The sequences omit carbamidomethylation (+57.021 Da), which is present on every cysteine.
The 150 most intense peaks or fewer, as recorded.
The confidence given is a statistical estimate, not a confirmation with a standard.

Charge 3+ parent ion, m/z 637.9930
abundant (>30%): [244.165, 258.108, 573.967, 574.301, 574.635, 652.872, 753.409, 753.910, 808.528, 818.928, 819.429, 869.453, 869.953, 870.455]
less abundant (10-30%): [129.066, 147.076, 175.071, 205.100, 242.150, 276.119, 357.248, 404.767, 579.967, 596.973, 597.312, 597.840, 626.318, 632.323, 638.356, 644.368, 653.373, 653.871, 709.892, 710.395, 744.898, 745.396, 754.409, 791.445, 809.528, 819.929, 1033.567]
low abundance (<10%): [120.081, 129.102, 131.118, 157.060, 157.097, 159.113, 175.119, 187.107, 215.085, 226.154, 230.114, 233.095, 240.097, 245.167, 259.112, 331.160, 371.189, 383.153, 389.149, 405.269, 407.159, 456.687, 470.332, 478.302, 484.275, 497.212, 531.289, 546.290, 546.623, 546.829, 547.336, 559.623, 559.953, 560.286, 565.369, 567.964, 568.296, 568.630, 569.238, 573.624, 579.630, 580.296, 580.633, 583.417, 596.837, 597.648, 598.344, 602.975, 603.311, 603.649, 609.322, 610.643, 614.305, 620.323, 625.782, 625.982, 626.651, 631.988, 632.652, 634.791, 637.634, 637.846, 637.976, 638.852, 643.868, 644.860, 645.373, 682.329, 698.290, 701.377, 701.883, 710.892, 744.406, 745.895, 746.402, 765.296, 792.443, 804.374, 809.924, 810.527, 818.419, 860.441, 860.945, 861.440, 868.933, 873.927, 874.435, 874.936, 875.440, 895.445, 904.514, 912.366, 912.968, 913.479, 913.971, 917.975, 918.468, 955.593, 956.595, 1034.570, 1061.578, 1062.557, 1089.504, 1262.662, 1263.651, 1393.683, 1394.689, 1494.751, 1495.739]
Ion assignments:
ion	m/z
y2+ +PK	244.165
y3+ +L	357.248
y4+ +L	470.332
y5+ +L	583.417
y7+ +PQ	808.528
y7++	404.767
y8+ +F	955.593
y8++	478.302
y9++ +H	546.829
y11++ +PD	652.872
y12++ +N	709.892
y13++ +S	753.409
y14++ +M	818.928
y14+++	546.290
y15++ +T	869.453
y15+++	579.967
y16++ +S	912.968
b2+ +SS	175.071
b3+ +T	276.119
b4+ +M	407.159
y1-H2O+	129.102
y2-H2O+	226.154
y11-H2O++	643.868
y12-NH3++	701.377
y13-H2O++	744.406
y13-NH3++	744.898
y14-H2O++	809.924
y15-H2O++	860.441
y15-NH3++	860.945
b2-H2O+	157.060
b3-H2O+	258.108
b4-H2O+	389.149
a2+	147.076
parent-H2O+++	631.988
internal-TM-CO	205.100
internal-TM-H2O	215.085
internal-TM	233.095
internal-PDHF	497.212
internal-PQLLL	565.369
Imm-F	120.081
y2+ 13C	245.167
b3-H2O+ 13C	259.112
y7++ 13C	405.269
y14+++ 13C	546.623
y9++ 13C	547.336
y15+++ 13C	580.296
y15+++ 13C2	580.633
parent-H2O+++ 13C	632.323
parent-H2O+++ 13C2	632.652
y11++ 13C	653.373
y11++ 13C2	653.871
y12-NH3++ 13C	701.883
y12++ 13C	710.395
y12++ 13C2	710.892
y13-NH3++ 13C	745.396
y13-NH3++ 13C2	745.895
y13-NH3++ 13C3	746.402
y13++ 13C	753.910
y13++ 13C2	754.409
y7+ 13C	809.528
y7+ 13C2	810.527
y14++ 13C	819.429
y14++ 13C2	819.929
y15-NH3++ 13C	861.440
y15++ 13C	869.953
y15++ 13C2	870.455
y8+ 13C	956.595
Best hit: SSTMSNPDHFPQLLLPK (0.99)
PTMs: none
Mass error: +0.6 ppm
Probably co-isolated: LQELFLQEVR [z=2] - y1+ 175.119, b2+ 242.150, b3+ 371.189, b4+ 484.275, y4+ 531.289, y5+ 644.368, y6+ 791.445, y8+ 1033.567

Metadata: The sample: run type: standard. Fragmented using HCD. Sample: chemically synthesised peptides.